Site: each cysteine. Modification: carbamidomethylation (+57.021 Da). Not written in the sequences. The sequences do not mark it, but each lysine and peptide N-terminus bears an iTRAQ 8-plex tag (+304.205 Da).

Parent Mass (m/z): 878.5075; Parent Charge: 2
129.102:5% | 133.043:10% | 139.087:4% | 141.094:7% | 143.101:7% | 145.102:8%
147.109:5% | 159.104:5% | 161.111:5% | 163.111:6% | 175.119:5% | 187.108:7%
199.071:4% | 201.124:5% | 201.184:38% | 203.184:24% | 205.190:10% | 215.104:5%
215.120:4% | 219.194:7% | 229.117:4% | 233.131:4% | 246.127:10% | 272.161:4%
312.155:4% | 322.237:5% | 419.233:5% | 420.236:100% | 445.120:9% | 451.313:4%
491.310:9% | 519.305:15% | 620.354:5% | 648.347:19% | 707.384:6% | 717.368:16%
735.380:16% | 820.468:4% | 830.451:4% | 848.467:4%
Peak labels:
- 451.313: y1
- 420.236: b1
- 519.305: b2
- 648.347: b3
- 735.380: b4
- 848.467: b5
- 717.368: b4-H2O
- 830.451: b5-H2O
- 491.310: a2
- 620.354: a3
- 707.384: a4
- 820.468: a5
- 201.124: int. SL
- 229.117: int. VE
- 272.161: int. SLA
- 133.043: C(cam) immonium
Top candidate: DVESLALCLK
Est. probability: 99%
Competing matches: none close
Mass error: -3.3 ppm; Bond coverage: 6 of 9; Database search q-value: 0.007; Residues whose order the peaks leave open: A6-L9

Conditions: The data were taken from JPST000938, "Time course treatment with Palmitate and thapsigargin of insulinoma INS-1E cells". This one is from Rattus rattus. The sample: material: INS-1E insulinoma cells; strain: INS-1E. The proteins underwent trypsin digestion. The measurements used LTQ Orbitrap Velos as the mass spectrometer and HCD for fragmentation.